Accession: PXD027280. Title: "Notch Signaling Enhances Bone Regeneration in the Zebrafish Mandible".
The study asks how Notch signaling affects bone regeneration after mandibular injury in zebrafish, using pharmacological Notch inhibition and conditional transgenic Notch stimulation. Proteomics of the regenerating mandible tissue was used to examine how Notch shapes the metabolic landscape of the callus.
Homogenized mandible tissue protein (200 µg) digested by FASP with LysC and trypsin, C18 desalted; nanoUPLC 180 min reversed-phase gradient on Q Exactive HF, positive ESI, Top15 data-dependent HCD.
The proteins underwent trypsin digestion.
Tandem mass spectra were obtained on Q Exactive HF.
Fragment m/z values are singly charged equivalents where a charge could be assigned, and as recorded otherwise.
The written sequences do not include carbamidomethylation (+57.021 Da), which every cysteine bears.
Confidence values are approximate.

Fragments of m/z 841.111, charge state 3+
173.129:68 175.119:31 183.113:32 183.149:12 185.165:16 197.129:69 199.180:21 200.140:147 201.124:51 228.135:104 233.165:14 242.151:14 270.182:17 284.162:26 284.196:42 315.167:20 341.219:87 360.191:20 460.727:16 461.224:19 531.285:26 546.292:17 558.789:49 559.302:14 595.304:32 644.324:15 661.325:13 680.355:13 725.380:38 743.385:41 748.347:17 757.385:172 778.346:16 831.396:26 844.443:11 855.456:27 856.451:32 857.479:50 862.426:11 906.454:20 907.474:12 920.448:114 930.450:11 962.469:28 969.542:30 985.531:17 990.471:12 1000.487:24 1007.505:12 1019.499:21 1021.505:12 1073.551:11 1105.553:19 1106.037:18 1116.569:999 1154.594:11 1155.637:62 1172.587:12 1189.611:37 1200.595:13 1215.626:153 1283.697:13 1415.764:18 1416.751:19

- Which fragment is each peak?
  175.119 is y1+, 531.285 is y5+, 757.385 is y7+, 920.448 is y8+, 460.727 is y8++, 1116.569 is y10+, 558.789 is y10++, 1215.626 is y11+, 1415.764 is y13+, 228.135 is b2+, 341.219 is b3+, 644.324 is b6+, 743.385 is b7+, 906.454 is b8+, 1007.505 is b9+, 725.380 is b7-H2O+, 990.471 is b9-NH3+, 1189.611 is b11-H2O+, 200.140 is a2+, 173.129 is internal-LS-CO, 183.113 is internal-LS-H2O, 197.129 is internal-VP, 201.124 is internal-LS, 360.191 is internal-PVY

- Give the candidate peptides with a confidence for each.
  NLLSDTVYTVTVVPVYPEGEGLR
Estimated probability: 99%
Not ruled out: n/a

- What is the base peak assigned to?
  m/z 1116.569: y10+, the last 10 residues (PVYPEGEGLR), charge 1+.

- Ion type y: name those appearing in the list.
  y1, y5, y7, y8, y10, y11 and y13.